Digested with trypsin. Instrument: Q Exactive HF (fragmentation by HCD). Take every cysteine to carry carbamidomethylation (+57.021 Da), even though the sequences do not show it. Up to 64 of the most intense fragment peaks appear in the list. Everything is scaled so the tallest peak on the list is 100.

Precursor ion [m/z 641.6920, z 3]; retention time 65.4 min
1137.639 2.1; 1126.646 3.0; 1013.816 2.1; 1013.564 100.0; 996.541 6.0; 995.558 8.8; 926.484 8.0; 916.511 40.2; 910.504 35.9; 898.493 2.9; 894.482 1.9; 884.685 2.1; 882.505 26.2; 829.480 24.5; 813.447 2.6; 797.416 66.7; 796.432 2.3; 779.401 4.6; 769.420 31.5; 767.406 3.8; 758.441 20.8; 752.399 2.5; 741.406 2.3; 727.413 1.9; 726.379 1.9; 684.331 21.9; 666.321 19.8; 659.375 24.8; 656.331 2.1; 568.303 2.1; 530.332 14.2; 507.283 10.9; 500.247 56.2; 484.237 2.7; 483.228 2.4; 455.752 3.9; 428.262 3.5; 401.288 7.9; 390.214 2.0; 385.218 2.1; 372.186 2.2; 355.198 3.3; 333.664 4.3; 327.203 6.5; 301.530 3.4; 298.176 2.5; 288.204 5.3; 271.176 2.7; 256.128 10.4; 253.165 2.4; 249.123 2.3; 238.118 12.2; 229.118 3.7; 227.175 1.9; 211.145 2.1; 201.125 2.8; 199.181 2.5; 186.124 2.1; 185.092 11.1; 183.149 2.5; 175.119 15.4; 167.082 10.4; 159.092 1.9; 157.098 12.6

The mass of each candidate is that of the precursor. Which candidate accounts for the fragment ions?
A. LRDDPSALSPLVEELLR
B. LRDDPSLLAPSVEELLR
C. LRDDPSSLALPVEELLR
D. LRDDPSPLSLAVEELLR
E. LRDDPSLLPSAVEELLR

E, that is, LRDDPSLLPSAVEELLR.

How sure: 99%
Peaks accounted for:
157.10	int PS-CO
167.08	int PS-H2O
175.12	y1
183.15	int LP-CO
185.09	int PS
199.18	int LL-CO
201.13	int SL
211.15	int LP
227.18	int LL
229.12	int VE
238.12	int PSA-H2O
253.17	b2-NH3
256.13	int PSA
271.18	y2-NH3
288.20	y2
298.18	int PSL
333.66	b6-H2O^2
355.20	int PSAV
385.22	b3
401.29	y3
455.75	b8^2
484.24	int PSAVE
500.25	b4
507.28	y9^2
530.33	y4
659.38	y5
666.32	b6-H2O
684.33	b6
741.41	y6-NH3
758.44	y6
769.42	a7
779.40	b7-H2O
797.42	b7
829.48	y7
882.51	a8
898.49	y8-H2O
910.50	b8
916.51	y8
995.56	y9-H2O
996.54	y9-NH3
1013.56	y9
1126.65	y10